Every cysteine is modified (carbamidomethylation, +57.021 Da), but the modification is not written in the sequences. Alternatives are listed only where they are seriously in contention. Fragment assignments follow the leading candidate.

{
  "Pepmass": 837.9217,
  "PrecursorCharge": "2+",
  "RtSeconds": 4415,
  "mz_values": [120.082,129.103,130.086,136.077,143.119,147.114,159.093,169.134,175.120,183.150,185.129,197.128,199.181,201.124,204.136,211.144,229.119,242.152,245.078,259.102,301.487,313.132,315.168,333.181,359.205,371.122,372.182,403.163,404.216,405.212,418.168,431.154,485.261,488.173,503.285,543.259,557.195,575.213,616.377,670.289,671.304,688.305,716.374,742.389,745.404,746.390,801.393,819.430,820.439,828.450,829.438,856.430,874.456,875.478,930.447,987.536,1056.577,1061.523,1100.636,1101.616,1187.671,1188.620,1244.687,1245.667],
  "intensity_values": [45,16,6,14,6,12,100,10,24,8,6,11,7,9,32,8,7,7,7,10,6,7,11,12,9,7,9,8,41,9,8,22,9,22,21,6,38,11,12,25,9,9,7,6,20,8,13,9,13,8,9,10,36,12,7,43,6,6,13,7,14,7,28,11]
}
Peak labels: 147.114: y1 +K, 204.136: y2 +G, 333.181: y3 +E, 404.216: y4 +A, 503.285: y5 +V, 616.377: y6 +L, 745.404: y7 +E, 874.456: y8 +E, 987.536: y9 +L, 1100.636: y10 +L, 1187.671: y11 +S, 1244.687: y12 +G, 245.078: b2 +[+27.9949]-SE, 431.154: b3 +W, 488.173: b4 +G, 575.213: b5 +S, 688.305: b6 +L, 801.393: b7 +L, 129.103: y1-H2O, 130.086: y1-NH3, 315.168: y3-H2O, 856.430: y8-H2O, 485.261: y9-H2O++, 557.195: b5-H2O, 670.289: b6-H2O, 403.163: a3, 201.124: internal-SL, 372.182: internal-LEE, 159.093: imm(W)
What it could be:
#1 [+27.9949]-SEWGSLLEELVAEGK (strong, 85%)
Mods: formylation on the N-terminus; Explained intensity: 64%; Protein's organism: Homo sapiens; Measured neutral mass: 1673.829 Da; Residues whose order the peaks leave open: S1-E2

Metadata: Biological source: Homo sapiens. Sample details: material: kidney biopsy, formalin-fixed paraffin-embedded; clinical group: focal segmental glomerulosclerosis (children). The protease here was trypsin. Setup: Q Exactive HF, HCD.